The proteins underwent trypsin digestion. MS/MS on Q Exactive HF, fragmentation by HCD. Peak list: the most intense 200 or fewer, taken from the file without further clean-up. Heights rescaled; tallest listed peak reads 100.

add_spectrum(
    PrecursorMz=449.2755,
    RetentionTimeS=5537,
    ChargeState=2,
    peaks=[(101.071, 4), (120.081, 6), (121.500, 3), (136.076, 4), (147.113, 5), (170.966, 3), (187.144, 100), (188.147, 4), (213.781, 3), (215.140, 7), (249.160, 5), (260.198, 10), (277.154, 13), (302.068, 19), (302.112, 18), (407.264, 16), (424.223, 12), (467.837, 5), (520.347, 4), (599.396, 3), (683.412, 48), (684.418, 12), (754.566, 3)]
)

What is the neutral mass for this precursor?
896.536 Da, calculated as (m/z − 1.00728) × 2.

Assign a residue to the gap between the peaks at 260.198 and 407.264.
The residue matching the gap of 147.066 is phenylalanine (F), residue mass 147.068.

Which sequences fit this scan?
1) TIYLFLK, 99%

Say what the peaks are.
120.08: immonium F, 136.08: immonium Y, 147.11: y1, 187.14: a2, 188.15: a2 isotope, 215.14: b2, 249.16: IY-CO internal, 260.20: y2, 277.15: IY internal, 407.26: y3, 424.22: YLF internal, 520.35: y4, 683.41: y5, 684.42: y5 isotope

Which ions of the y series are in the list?
y1, y2, y3, y4 and y5.

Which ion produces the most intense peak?
Identity of m/z 187.144: a2 - the first 2 residues (TI), charge 1+, minus CO.